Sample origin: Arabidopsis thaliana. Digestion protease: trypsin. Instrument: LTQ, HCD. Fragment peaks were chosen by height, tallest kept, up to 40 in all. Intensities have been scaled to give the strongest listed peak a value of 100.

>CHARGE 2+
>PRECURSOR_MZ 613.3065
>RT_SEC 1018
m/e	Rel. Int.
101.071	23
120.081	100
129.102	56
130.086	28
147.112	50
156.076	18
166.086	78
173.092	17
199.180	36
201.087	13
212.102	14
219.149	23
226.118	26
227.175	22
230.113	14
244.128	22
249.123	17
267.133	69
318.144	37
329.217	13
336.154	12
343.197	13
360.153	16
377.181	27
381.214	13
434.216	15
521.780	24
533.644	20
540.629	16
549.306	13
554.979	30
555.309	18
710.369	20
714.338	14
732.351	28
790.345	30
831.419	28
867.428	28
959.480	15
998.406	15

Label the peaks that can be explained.
166.09 is y1, 267.13 is y2, 244.13 is b2, 343.20 is b3, 732.35 is b7, 831.42 is b8, 959.48 is b9, 249.12 is y2-18, 377.18 is y3-18, 226.12 is b2-18, 714.34 is b7-18, 212.10 is int. QT-18, 230.11 is int. QT, 101.07 is Q immonium, 120.08 is F immonium

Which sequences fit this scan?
{"KDVSSNTVQTF": "99%"}

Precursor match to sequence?
Calculated m/z 613.3066 implies an error of -0.2 ppm.

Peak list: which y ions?
y1 and y2.

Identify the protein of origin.
Trifunctional UDP-glucose 4,6-dehydratase/UDP-4-keto-6-deoxy-D-glucose 3,5-epimerase/UDP-4-keto-L-rhamnose-reductase RHM2 (RHM2, Q9LPG6), residues 357 to 367 (shared; other genes: 1).

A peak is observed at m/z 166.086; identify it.
Peak at m/z 166.086, assigned y1: the last residue (F), charge 1+.